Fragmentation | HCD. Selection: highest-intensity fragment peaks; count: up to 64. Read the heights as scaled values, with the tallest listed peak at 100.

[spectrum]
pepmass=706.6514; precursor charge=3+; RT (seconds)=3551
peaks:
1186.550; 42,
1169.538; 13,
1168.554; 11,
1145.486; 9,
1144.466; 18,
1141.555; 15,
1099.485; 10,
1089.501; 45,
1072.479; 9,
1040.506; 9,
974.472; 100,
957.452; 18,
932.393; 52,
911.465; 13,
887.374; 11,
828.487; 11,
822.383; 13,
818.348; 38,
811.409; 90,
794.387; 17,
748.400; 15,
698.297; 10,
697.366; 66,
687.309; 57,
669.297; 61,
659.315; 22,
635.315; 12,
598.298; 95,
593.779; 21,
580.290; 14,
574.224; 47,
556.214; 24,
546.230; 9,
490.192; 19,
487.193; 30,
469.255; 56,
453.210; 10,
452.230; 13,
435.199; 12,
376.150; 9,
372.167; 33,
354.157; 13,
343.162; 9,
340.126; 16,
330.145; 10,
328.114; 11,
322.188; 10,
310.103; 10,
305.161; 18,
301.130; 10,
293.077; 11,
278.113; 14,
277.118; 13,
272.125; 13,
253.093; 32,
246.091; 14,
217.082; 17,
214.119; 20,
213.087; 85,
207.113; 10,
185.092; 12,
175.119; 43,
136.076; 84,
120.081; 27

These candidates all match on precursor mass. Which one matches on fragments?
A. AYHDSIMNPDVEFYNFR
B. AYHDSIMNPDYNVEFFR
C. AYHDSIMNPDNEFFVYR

B, namely AYHDSIMNPDYNVEFFR.

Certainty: 0.99
What each peak is:
* 974.472 = y(7)
* 598.298 = y(4)
* 811.409 = y(6)
* 213.087 = int. PD
* 136.076 = imm(Y)
* 697.366 = y(5)
* 669.297 = b(6)-H2O
* 687.309 = b(6)
* 469.255 = y(3)
* 932.393 = b(8)
* 574.224 = b(5)
* 1089.501 = y(8)
* 175.119 = y(1)
* 1186.550 = y(9)
* 818.348 = b(7)
* 372.167 = b(3)
* 253.093 = int. HD
* 487.193 = b(4)
* 120.081 = imm(F)
* 556.214 = b(5)-H2O
* 659.315 = a(6)
* 593.779 = y(9)^2
* 214.119 = int. NV
* 490.192 = int. NPDY
* 305.161 = y(2)-NH3
* 1144.466 = b(10)
* 957.452 = y(7)-NH3
* 794.387 = y(6)-NH3
* 340.126 = int. HDS
* 580.290 = y(4)-H2O
* 246.091 = int. MN
* 278.113 = int. YN
* 354.157 = b(3)-H2O
* 277.118 = int. EF
* 452.230 = y(3)-NH3
* 185.092 = int. PD-CO
* 322.188 = y(2)
* 301.130 = int. YH
* 453.210 = int. HDSI
* 207.113 = a(2)
* 546.230 = a(5)
* 343.162 = int. NVE
* 1072.479 = y(8)-NH3
* 376.150 = int. PDY